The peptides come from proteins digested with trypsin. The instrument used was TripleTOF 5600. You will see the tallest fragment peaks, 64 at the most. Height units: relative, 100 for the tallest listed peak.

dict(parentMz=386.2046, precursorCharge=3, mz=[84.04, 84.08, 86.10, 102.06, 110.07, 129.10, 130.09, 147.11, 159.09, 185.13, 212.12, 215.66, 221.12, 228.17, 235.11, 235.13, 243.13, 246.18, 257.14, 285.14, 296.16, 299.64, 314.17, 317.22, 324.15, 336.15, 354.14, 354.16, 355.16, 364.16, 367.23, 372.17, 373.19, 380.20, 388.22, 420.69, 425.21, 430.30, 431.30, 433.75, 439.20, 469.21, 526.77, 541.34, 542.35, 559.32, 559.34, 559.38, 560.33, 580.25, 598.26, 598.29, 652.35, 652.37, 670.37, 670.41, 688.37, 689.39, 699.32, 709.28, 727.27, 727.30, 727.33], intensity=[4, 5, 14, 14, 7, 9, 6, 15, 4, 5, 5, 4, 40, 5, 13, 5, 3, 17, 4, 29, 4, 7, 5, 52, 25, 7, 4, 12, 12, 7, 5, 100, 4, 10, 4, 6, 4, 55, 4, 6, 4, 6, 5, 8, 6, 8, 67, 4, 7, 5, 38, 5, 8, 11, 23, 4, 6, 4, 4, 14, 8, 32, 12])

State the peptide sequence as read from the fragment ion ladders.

The precursor at m/z 386.2046 with charge 3+ has a neutral mass of 1155.592 Da.

In the y series, reading runs from the C-terminus and begins at water plus a proton (19.018):
y1 147.11: +128.09 = K
y2 246.18: +99.07 = V
y3 317.22: +71.04 = A
y4 430.30: +113.08 = L/I
y5 559.34: +129.04 = E
Last y ion to whole peptide (MH+): 597.26 = a gap, not read here

For the b series, read from the N-terminus and start from a proton (1.007):
b2 285.14: +284.13 = a mass that would fit F + H
b3 372.17: +87.03 = S
b5 598.26: +226.09 = a mass that would fit E + P
b6 727.30: +129.04 = E

Result: <284.13>S<226.09>ELAVK, incomplete where a mass is shown. Mass does not tell L from I, so L stands for either.

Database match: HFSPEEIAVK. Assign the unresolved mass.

HF accounts for the 284.13 gap (calc. 284.127).
PE accounts for the 226.09 gap (calc. 226.095).
Whole peptide: calculated 1155.592 Da, measured 1155.592.

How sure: almost certain
Explained peaks:
y1: 147.11
y2: 246.18
y3: 317.22
y4: 430.30
y4 2+: 215.66
y5: 559.34
b2: 285.14
b3: 372.17
b4 2+: 235.11
b5: 598.26
b6: 727.30
b6 2+: 364.16
b7 2+: 420.69
y1-H2O: 129.10
y1-NH3: 130.09
y5-H2O: 541.34
y6-H2O: 670.37
b3-H2O: 354.16
b5-H2O: 580.25
b6-H2O: 709.28
b6-H2O 2+: 355.16
a2: 257.14
a6: 699.32
precursor-H2O 3+: 380.20
internal-IA: 185.13
internal-EI: 243.13
internal-EIA-H2O: 296.16
internal-EIA: 314.17
imm. E-H2O: 84.04
imm. K-NH3: 84.08
imm. L/I: 86.10
imm. H: 110.07